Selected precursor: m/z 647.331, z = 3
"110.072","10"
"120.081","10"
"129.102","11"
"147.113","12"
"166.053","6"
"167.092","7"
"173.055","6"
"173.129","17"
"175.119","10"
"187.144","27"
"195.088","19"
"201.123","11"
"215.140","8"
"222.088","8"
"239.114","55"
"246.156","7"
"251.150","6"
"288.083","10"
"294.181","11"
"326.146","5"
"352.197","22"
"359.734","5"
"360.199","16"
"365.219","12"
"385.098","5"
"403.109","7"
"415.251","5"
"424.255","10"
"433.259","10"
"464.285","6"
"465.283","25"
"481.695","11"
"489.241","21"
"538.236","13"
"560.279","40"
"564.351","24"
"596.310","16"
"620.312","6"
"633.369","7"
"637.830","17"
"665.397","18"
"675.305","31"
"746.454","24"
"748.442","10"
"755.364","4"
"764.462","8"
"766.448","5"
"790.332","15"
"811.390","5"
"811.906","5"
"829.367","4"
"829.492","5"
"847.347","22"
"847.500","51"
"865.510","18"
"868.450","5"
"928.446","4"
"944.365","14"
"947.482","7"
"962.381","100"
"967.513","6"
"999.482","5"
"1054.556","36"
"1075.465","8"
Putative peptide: TIHIVTVTIN(+0.98)GDDAENAR - 99%
PTMs: deamidation on N10; Monoisotopic mass: 1938.9647 Da; Share of listed intensity explained: 66%; Protein: ADP-sugar pyrophosphatase (NUDT5, Q9UKK9); Protein positions: 140-157; Observed mass: 1938.971 Da; Order not fixed by the main ion series: T1-I2
Annotation: 110.07 -> imm H, 173.06 -> N(+0.98)G internal, 173.13 -> VT-CO internal, 175.12 -> y1, 187.14 -> a2, 201.12 -> VT internal, 215.14 -> b2, 246.16 -> y2, 251.15 -> IH internal, 288.08 -> N(+0.98)GD internal, 352.20 -> b3, 360.20 -> y3, 403.11 -> N(+0.98)GDD internal, 424.26 -> b8-H2O++, 433.26 -> b8++, 465.28 -> b4, 481.70 -> y9++, 489.24 -> y4, 538.24 -> y10++, 560.28 -> y5, 564.35 -> b5, 665.40 -> b6, 675.31 -> y6, 746.45 -> b7-H2O, 764.46 -> b7, 790.33 -> y7, 847.35 -> y8, 847.50 -> b8-H2O, 865.51 -> b8, 944.37 -> y9-H2O, 962.38 -> y9, 1075.47 -> y10

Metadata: The sample analysed here came from Homo sapiens. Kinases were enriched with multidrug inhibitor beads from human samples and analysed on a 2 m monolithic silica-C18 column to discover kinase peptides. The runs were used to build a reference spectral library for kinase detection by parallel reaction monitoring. Experimental condition: extract: multidrug inhibitor bead kinase enrichment; method: 2 m monolithic silica-C18 column, Q Exactive. The fragments were produced by HCD.